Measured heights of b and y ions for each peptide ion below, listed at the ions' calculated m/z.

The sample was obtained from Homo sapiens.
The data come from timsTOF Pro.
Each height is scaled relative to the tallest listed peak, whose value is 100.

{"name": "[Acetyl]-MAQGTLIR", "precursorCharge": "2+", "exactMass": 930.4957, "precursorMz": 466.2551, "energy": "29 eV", "peaks": [[288.203,16,"y2"],[373.154,19,"b3"],[430.175,12,"b4"],[531.223,5,"b5"],[559.356,100,"y5"],[687.415,18,"y6"],[757.391,8,"b7"]]}

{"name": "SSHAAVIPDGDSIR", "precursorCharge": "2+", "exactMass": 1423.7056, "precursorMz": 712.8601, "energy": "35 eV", "peaks": [[383.167,58,"b4"],[454.204,18,"b5"],[547.283,43,"y5"],[553.273,44,"b6"],[759.363,100,"y7"],[872.447,36,"y8"],[971.516,31,"y9"],[1042.553,39,"y10"]]}

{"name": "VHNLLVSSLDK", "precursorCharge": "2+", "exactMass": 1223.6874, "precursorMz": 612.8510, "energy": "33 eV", "peaks": [[237.135,67,"b2"],[351.178,100,"b3"],[464.262,27,"b4"],[549.288,44,"y5"],[577.346,41,"b5"],[648.356,27,"y6"],[761.440,51,"y7"],[763.446,52,"b7"],[850.478,64,"b8"],[874.524,52,"y8"],[988.567,5,"y9"]]}

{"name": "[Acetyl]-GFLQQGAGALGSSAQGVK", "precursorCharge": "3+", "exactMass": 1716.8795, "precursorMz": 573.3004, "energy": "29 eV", "peaks": [[303.203,21,"y3"],[502.298,57,"y5"],[523.285,94,"y12^2"],[736.397,100,"y16^2"],[1042.532,71,"b11"],[1045.564,39,"y12"],[1216.596,24,"b13"]]}

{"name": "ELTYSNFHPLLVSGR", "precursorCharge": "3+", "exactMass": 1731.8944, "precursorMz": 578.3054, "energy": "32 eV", "peaks": [[319.172,24,"y3"],[344.182,33,"b3"],[371.235,29,"y7^2"],[418.241,32,"y4"],[439.764,27,"y8^2"],[496.727,24,"b8^2"],[531.325,20,"y5"],[613.836,35,"y11^2"],[644.409,17,"y6"],[695.367,40,"y12^2"],[741.462,100,"y7"],[745.891,28,"y13^2"],[878.521,35,"y8"],[1226.664,29,"y11"]]}

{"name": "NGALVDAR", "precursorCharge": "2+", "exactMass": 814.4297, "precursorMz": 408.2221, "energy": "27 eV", "peaks": [[455.261,100,"b5"],[460.251,68,"y4"],[573.336,86,"y5"],[644.373,35,"y6"],[701.394,48,"y7"]]}

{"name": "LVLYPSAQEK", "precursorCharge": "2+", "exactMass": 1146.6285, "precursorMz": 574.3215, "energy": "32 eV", "peaks": [[213.160,69,"b2"],[326.244,48,"b3"],[404.214,29,"y3"],[475.251,61,"y4"],[562.283,45,"y5"],[659.336,100,"y6"],[822.399,84,"y7"],[872.488,32,"b8"],[935.483,68,"y8"],[1034.552,38,"y9"]]}

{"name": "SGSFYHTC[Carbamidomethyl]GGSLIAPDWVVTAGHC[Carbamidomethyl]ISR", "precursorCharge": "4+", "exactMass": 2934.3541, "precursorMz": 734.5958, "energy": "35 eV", "peaks": [[375.235,32,"y3"],[379.161,61,"b4"],[451.219,65,"y8^2"],[535.266,46,"y4"],[571.222,79,"b11^2"],[643.327,96,"y11^2"],[672.325,64,"y5"],[679.283,14,"b6"],[684.306,74,"b13^2"],[729.346,66,"y6"],[749.367,83,"y13^2"],[780.331,27,"b7"],[784.886,65,"y14^2"],[800.383,44,"y7"],[841.428,42,"y15^2"],[897.970,100,"y16^2"],[901.431,80,"y8"],[940.362,26,"b8"],[1000.499,39,"y9"],[1054.405,57,"b10"],[1099.568,64,"y10"],[1141.437,61,"b11"],[1254.521,7,"b12"],[1367.605,53,"b13"],[1497.727,6,"y13"]]}

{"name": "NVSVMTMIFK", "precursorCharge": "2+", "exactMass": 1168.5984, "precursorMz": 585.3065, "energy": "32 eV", "peaks": [[294.181,52,"y2"],[407.265,60,"y3"],[538.306,46,"y4"],[639.353,50,"y5"],[770.394,100,"y6"],[869.462,68,"y7"],[956.494,56,"y8"]]}

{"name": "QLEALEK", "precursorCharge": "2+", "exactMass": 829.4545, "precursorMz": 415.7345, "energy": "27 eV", "peaks": [[276.155,100,"y2"],[389.239,48,"y3"],[442.230,47,"b4"],[460.277,7,"y4"],[589.319,67,"y5"],[702.403,40,"y6"]]}

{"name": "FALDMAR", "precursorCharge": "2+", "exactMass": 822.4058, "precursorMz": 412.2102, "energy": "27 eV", "peaks": [[377.197,34,"y3"],[492.223,43,"y4"],[578.264,23,"b5"],[605.308,39,"y5"],[676.345,100,"y6"]]}

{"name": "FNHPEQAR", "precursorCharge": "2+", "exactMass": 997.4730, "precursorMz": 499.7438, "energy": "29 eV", "peaks": [[374.215,57,"y3"],[399.178,56,"b3"],[503.257,87,"y4"],[600.310,100,"y5"],[737.369,61,"y6"],[851.412,41,"y7"]]}